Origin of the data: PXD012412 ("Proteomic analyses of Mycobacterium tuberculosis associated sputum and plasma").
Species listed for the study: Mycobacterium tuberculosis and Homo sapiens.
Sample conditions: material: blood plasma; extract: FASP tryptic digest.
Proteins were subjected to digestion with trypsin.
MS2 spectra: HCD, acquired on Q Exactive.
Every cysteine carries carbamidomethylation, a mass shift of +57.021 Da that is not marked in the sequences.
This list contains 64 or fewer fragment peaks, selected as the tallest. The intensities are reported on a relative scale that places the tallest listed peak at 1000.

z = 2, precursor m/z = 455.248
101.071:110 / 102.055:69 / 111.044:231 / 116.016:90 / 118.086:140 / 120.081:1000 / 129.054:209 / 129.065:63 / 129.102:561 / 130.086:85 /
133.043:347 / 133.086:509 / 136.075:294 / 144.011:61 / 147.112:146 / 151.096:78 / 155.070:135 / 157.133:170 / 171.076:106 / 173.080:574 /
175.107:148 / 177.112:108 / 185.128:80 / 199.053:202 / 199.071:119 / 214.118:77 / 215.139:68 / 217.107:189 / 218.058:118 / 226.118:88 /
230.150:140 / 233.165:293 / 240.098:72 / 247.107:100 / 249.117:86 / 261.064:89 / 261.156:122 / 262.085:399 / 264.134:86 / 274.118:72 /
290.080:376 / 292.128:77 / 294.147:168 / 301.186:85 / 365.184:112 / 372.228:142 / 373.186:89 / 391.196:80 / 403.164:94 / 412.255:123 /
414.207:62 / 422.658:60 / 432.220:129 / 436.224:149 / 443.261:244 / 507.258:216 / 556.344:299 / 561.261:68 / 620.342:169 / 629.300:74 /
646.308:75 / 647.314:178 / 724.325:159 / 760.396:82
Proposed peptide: no peptide assigned
Observed mass: 908.481 Da